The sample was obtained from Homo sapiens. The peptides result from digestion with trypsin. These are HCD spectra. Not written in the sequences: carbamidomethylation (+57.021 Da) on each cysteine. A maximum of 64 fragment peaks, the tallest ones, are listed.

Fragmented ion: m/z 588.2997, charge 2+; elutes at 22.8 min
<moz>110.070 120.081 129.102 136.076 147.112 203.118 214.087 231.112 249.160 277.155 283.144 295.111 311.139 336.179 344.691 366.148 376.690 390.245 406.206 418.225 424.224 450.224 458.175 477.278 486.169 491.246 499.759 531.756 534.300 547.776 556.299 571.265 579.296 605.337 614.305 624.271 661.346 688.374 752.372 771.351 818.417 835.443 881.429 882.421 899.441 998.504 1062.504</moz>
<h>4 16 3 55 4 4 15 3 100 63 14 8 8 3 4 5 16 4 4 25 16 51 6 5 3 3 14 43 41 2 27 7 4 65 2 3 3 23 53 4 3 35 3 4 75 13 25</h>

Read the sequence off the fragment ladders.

The precursor m/z of 588.2997 at charge 2+ translates to a neutral mass of 1174.585 Da.

y series | from C-terminus | start H2O + H+ (19.018):
y1 147.112: +128.094 = K
y3 390.245: +243.133 = a gap that could be D + K, or R + S
y4 477.278: +87.033 = S
y5 534.300: +57.022 = G
y6 605.337: +71.037 = A
y7 752.372: +147.035 = M(+15.99)
y8 899.441: +147.069 = F
y9 1062.504: +163.063 = Y
Remaining mass between the last y ion and MH+: 113.09 = L/I

Here is the b series, read from the N-terminus and starting from a proton (1.007):
b2 277.155: +276.148 = a gap that could be L/I + Y
b3 424.224: +147.069 = F

So far the sequence reads LYFM[+15.9949]AGS[gap 243.133]K, with masses in place of the unread parts. Read L as L or I.

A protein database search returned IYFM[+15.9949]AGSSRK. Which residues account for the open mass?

243.133: SR, 243.133 by calculation
Peptide mass: 1174.580 Da (calculated).

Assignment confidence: 99%
Peak identities:
mz,ion
147.112,y_1
390.245,y_3
477.278,y_4
534.300,y_5
605.337,y_6
752.372,y_7
376.690,y_7^2+
899.441,y_8
450.224,y_8^2+
1062.504,y_9
531.756,y_9^2+
277.155,b_2
424.224,b_3
129.102,y_1-H2O
688.374,y_7-CH4SO
344.691,y_7-CH4SO^2+
835.443,y_8-CH4SO
881.429,y_8-H2O
882.421,y_8-NH3
418.225,y_8-CH4SO^2+
998.504,y_9-CH4SO
499.759,y_9-CH4SO^2+
249.160,a_2
556.299,p-CH4SO^2+
579.296,p-H2O^2+
283.144,int. YF-CO
295.111,int. FM[+15.9949]
311.139,int. YF
366.148,int. FM[+15.9949]A
458.175,int. YFM[+15.9949]
120.081,imm. F
136.076,imm. Y